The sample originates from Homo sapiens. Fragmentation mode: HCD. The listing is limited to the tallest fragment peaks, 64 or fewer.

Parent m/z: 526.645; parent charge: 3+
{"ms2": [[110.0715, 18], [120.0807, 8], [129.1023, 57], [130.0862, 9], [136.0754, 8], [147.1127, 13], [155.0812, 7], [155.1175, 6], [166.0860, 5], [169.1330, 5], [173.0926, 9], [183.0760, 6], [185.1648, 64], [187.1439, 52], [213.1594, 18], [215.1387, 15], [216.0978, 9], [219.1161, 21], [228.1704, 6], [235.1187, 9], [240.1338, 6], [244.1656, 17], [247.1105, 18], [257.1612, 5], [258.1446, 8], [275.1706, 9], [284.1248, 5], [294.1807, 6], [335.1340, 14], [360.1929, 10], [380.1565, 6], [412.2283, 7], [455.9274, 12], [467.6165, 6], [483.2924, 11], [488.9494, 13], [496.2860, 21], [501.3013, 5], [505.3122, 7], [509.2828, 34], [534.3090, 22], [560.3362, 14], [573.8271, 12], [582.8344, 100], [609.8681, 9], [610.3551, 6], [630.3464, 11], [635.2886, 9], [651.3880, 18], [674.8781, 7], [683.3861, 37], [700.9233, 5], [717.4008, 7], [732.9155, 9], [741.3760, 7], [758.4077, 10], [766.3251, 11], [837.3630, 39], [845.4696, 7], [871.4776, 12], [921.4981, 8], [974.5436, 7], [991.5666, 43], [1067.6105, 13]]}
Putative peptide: LVM[Oxidation]VKPGSIKPHQK, 99%
Molecular formula: C71H124N20O18S | Intensity explained: 48% | Cleavages seen: 9 of 13 | Taxon: Homo sapiens
Interpreted peaks:
110.0715: imm H
129.1023: y1-H2O
130.0862: y1-NH3
147.1127: y1
185.1648: a2
213.1594: b2
257.1612: y2-H2O
258.1446: y2-NH3
275.1706: y2
294.1807: b5²⁺
360.1929: b3
412.2283: y3
455.9274: y12³⁺
483.2924: int. PGSIK
488.9494: y13³⁺
496.2860: y9²⁺
505.3122: precursor-CH4SO³⁺
509.2828: y4
560.3362: y10²⁺
609.8681: y11²⁺
651.3880: y12-CH4SO²⁺
674.8781: y12-NH3²⁺
683.3861: y12²⁺
700.9233: y13-CH4SO²⁺
732.9155: y13²⁺
974.5436: y9-NH3
991.5666: y9